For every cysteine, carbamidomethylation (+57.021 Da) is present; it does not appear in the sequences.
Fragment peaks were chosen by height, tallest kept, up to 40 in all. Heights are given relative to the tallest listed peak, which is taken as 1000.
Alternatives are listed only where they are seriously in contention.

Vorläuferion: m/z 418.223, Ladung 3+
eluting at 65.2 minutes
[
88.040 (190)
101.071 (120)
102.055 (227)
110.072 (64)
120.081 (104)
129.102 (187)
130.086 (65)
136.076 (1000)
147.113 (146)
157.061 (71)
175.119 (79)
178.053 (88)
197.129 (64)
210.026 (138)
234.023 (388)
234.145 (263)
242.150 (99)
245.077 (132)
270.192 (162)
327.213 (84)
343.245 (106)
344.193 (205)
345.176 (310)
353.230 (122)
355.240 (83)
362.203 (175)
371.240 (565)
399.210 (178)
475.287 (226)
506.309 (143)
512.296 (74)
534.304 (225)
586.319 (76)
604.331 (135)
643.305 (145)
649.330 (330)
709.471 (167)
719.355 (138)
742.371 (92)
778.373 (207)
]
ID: RLTYDEIQSK
Assignment confidence: 99%
PTMs: none
Observed mass: 1251.647 Da
Order not fixed by the main ion series: R1-L2
Annotated peaks:
[
88.040 (190) immonium D
101.071 (120) immonium Q
102.055 (227) immonium E
110.072 (64) none
120.081 (104) none
129.102 (187) y1-H2O
130.086 (65) y1-NH3
136.076 (1000) immonium Y
147.113 (146) y1
157.061 (71) none
175.119 (79) none
178.053 (88) none
197.129 (64) none
210.026 (138) none
234.023 (388) none
234.145 (263) y2
242.150 (99) int. IQ
245.077 (132) int. DE
270.192 (162) b2
327.213 (84) none
343.245 (106) a3
344.193 (205) y3-H2O
345.176 (310) y3-NH3
353.230 (122) b3-H2O
355.240 (83) none
362.203 (175) y3
371.240 (565) b3
399.210 (178) none
475.287 (226) y4
506.309 (143) a4
512.296 (74) none
534.304 (225) b4
586.319 (76) y5-H2O
604.331 (135) y5
643.305 (145) none
649.330 (330) b5
709.471 (167) none
719.355 (138) y6
742.371 (92) none
778.373 (207) b6
]

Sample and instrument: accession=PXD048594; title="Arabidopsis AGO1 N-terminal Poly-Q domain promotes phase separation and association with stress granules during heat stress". Source organism: Arabidopsis thaliana. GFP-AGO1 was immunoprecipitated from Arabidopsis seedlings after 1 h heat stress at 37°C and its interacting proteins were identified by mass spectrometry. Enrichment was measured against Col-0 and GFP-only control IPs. Sample details: material: seedlings, GFP immunoprecipitate. Digestion was done with trypsin. Acquired on Q Exactive Plus.